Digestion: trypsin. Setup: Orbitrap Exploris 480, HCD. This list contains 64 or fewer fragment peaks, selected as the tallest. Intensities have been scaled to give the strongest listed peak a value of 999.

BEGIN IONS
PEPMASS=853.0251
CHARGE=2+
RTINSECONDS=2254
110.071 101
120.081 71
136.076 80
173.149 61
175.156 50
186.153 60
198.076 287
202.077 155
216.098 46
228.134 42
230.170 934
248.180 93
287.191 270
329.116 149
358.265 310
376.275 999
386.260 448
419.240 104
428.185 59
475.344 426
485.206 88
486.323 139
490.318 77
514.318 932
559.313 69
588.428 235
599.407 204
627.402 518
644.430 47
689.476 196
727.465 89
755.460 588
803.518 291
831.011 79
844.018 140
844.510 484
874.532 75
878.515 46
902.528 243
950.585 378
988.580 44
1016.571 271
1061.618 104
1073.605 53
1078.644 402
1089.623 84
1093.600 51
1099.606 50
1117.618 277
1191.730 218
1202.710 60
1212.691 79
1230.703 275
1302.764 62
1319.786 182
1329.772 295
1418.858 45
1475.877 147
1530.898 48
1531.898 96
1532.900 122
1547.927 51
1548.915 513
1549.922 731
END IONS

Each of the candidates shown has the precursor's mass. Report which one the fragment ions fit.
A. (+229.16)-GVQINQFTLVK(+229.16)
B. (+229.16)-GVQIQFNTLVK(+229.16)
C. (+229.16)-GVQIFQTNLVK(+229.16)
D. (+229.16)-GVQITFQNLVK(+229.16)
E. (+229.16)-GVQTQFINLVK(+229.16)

(B)
Matches (b and y ions) = 16 for A, 20 for B, 16 for C, 14 for D and 12 for E.

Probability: 0.99
Matched peaks: 376.275 [y1], 230.170 [intact tag], 514.318 [b3], 755.460 [b5], 627.402 [b4], 844.510 [prec-NH3(2+)], 386.260 [b2], 475.344 [y2], 1078.644 [y7], 950.585 [y6], 358.265 [a2], 1329.772 [b10], 803.518 [y5], 1117.618 [b8], 1230.703 [b9], 1016.571 [b7], 287.191 [b1], 902.528 [b6], 588.428 [y3], 1191.730 [y8], 599.407 [a4], 689.476 [y4], 1319.786 [y9], 844.018 [prec-H2O(2+)], 486.323 [a3], 1061.618 [y7-NH3], 727.465 [a5], 1089.623 [a8], 1212.691 [b9-H2O], 874.532 [a6], 120.081 [immonium F], 1302.764 [y9-NH3], 1202.710 [a9], 1099.606 [b8-H2O], 216.098 [int(NT)], 1418.858 [y10], 988.580 [a7], 228.134 [int(VQ)]